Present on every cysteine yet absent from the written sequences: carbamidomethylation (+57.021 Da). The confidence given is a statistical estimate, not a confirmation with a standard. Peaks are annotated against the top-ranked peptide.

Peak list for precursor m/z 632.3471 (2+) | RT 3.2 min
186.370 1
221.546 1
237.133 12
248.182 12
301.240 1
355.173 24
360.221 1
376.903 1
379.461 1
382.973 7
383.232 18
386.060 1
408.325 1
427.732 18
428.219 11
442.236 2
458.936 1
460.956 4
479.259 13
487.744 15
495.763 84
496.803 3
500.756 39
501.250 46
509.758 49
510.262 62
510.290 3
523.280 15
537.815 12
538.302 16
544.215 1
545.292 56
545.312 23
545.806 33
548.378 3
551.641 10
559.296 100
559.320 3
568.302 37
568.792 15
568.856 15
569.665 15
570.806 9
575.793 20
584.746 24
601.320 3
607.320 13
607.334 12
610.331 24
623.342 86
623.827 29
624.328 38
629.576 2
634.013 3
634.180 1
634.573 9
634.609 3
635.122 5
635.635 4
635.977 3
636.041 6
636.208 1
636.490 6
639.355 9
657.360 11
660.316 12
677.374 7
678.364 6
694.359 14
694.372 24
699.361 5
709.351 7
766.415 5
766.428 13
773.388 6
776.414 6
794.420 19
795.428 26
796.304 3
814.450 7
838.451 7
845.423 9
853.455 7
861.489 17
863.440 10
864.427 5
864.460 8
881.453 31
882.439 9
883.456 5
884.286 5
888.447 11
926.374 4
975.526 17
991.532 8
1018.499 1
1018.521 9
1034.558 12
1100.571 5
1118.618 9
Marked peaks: 383.232: y3, 607.334: y5, 694.359: y6, 657.360: b6, 794.420: b7, 881.453: b8, 1018.521: b9, 509.758: b9^2, 559.296: b10^2, 639.355: b6-H2O, 776.414: b7-H2O, 863.440: b8-H2O, 864.427: b8-NH3, 500.756: b9-H2O^2, 501.250: b9-NH3^2, 1100.571: b10-NH3, 766.428: a7, 853.455: a8, 623.342: precursor-H2O^2, 623.827: precursor-NH3^2, 510.262: b9^2 M+1, 624.328: precursor-NH3^2 M+1
First choice: TQRIASHSHVK, very high
Chemical formula: C53H90N20O16
Calculated mass: 1262.6844 Da
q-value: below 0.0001
Protein: RuvB-like 1 (RUVBL1, Q9Y265)
Residues: 12-22
Species: Homo sapiens
Neutral mass: 1262.680 Da
Order taken from the database: T1-A5

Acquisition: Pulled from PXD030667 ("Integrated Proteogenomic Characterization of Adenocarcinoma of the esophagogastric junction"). The sample comes from Homo sapiens. Proteolysis was carried out with trypsin. Analysis was carried out on autoflex.